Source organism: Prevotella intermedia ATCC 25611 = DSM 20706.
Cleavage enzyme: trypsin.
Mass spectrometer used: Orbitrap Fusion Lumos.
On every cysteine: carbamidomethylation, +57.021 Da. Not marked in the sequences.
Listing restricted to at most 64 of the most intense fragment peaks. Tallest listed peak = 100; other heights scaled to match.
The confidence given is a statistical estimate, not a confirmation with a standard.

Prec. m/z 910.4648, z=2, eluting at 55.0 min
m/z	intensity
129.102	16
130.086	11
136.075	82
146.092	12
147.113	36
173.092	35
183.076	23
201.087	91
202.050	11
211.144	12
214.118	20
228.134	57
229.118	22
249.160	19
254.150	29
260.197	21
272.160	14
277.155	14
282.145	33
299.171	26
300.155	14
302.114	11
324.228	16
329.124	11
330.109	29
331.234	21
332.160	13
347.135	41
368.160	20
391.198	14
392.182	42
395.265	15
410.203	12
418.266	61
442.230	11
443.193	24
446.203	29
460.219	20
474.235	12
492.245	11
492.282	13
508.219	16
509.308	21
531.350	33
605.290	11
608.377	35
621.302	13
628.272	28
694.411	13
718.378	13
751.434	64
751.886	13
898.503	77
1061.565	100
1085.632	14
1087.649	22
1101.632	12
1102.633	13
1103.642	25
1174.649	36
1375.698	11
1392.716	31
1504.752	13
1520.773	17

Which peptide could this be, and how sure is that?
EAVQW(+31.99)LYFGYLSAIK (confidence 90%)

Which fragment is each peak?
129.102 [y1-18], 130.086 [y1-17], 136.075 [immonium Y], 147.113 [y1], 173.092 [a2], 183.076 [b2-18], 201.087 [b2], 228.134 [int VQ], 249.160 [int LY-28], 260.197 [y2], 272.160 [a3], 277.155 [int LY], 282.145 [b3-18], 299.171 [int AVQ], 300.155 [b3], 331.234 [y3], 332.160 [int W(+31.99)L], 347.135 [int QW(+31.99)], 368.160 [int YFG], 410.203 [b4-18], 418.266 [y4], 446.203 [int VQW(+31.99)], 460.219 [int QW(+31.99)L], 531.350 [y5], 628.272 [b5-18], 694.411 [y6], 751.434 [y7], 751.886 [y12-18^2], 898.503 [y8], 1061.565 [y9], 1174.649 [y10], 1375.698 [y11-17], 1392.716 [y11], 1520.773 [y12]

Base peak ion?
That peak, m/z 1061.565, is y9: the last 9 residues (YFGYLSAIK), charge 1+.

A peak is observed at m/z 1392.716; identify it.
The peak at m/z 1392.716 is y11: the last 11 residues (WLYFGYLSAIK), charge 1+.

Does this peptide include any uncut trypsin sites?
None.